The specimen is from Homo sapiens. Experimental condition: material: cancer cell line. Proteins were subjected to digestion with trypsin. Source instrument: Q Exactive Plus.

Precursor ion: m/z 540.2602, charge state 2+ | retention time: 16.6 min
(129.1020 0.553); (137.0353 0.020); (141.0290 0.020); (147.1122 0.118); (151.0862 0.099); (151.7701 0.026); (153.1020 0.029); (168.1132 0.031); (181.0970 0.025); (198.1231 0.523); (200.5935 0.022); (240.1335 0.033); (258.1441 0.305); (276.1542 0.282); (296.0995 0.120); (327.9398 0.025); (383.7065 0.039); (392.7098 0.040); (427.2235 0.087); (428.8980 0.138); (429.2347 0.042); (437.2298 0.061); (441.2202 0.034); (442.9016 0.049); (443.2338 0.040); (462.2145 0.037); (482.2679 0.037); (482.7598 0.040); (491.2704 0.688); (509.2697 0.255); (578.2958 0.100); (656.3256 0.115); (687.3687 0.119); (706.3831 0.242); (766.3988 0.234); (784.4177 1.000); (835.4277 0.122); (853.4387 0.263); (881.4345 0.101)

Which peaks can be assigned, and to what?
- 147.1122: y1 +K
- 276.1542: y2 +E
- 462.2145: y4 +AD
- 687.3687: y6 +PK
- 784.4177: y7 +P
- 392.7098: y7^2+
- 296.0995: b2 +KS(ph)
- 129.1020: y1-H2O
- 258.1441: y2-H2O
- 766.3988: y7-H2O
- 383.7065: y7-H2O^2+
- 853.4387: y8-H3PO4
- 427.2235: y8-H3PO4^2+
- 198.1231: b2-H3PO4
- 706.3831: b7-H3PO4
- 835.4277: b8-H3PO4
- 491.2704: precursor-H3PO4^2+
- 509.2697: internal PPKAD

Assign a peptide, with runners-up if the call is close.
KS(ph)PPKADEK
ID confidence: very high, 99%

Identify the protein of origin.
Peptidyl-prolyl cis-trans isomerase G (PPIG, Q13427), residues 289 to 297.

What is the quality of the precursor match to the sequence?
A theoretical m/z of 540.2603 puts the error at -0.1 ppm.

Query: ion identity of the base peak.
The peak at m/z 784.4177 is assigned to y7, which represents the last 7 residues (PPKADEK), charge 1+.